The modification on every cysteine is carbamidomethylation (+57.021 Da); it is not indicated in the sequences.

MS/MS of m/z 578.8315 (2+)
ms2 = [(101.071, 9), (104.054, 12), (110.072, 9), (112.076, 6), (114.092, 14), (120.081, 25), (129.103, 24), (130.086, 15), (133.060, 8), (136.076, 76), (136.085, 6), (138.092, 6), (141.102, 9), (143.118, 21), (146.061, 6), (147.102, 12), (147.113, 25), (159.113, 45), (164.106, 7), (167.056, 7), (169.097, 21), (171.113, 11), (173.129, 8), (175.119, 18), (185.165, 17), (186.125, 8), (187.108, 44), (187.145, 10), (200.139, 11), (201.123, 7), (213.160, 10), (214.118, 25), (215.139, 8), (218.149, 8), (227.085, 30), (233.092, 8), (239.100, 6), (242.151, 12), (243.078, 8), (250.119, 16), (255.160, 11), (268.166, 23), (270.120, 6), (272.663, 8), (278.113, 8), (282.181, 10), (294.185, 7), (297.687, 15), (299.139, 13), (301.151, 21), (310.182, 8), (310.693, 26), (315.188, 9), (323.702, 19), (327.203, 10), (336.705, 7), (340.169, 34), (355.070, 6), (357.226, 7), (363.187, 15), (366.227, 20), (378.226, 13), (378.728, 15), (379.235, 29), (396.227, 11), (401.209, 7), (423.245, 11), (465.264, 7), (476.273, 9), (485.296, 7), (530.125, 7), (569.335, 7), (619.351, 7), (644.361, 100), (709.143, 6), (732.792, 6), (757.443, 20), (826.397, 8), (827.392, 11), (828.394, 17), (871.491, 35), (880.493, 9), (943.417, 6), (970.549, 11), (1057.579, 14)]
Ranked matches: {"VSVNLPALSEK": "very strong, 99%"}
Elemental formula: C51H89N13O17; Monoisotopic mass: 1155.6499 Da; Share of listed intensity explained: 34%; Backbone bonds with an ion: 8 of 10; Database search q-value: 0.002; Measured neutral mass: 1155.648 Da; Peptide ends: one end was not made by the enzyme; Stretches of unproven order: P6-A7, S9-E10
Labelled peaks: 147.11 [y_1], 363.19 [y_3], 476.27 [y_4], 644.36 [y_6], 757.44 [y_7], 871.49 [y_8], 970.55 [y_9], 1057.58 [y_10], 187.11 [b_2], 129.10 [y_1-H2O], 130.09 [y_1-NH3], 169.10 [b_2-H2O], 268.17 [b_3-H2O], 159.11 [a_2], 282.18 [internal LPA], 301.15 [internal SVN], 327.20 [internal VNL]

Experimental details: Proteins were subjected to digestion with trypsin. Instrument: Q Exactive HF (fragmentation by HCD).